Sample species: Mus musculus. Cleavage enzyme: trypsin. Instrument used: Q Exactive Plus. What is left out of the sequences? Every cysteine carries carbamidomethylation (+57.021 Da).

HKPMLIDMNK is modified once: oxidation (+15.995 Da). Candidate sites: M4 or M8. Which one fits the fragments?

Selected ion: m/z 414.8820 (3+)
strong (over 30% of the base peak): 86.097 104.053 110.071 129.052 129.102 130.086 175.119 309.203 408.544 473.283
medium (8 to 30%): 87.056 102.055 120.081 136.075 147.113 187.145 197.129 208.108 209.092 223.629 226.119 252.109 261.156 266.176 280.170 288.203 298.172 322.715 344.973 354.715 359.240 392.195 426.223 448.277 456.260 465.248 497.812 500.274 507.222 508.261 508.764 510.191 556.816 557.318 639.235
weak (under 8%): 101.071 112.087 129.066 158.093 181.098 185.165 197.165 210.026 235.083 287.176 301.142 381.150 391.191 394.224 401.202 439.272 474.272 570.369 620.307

The site is M4, and the peptide is written HKPM[Oxidation]LIDMNK. Ion(s) y3 at 392.195, b7++ at 426.223 and y4 at 507.222: match for M4, no match for M8.

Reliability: firm
Annotated peaks: [(86.097, "imm L/I"), (87.056, "imm N"), (104.053, "imm M"), (110.071, "imm H"), (129.102, "y1-H2O"), (130.086, "y1-NH3"), (147.113, "y1"), (261.156, "y2"), (392.195, "y3"), (426.223, "b7++"), (507.222, "y4"), (620.307, "y5")]
Further peaks fit a co-eluting peptide: NHEEEMNALR (3+), giving y1 175.119, b2 252.109, y2 288.203, y3 359.240, b3 381.150, y4 473.283, b4 510.191, b5 639.235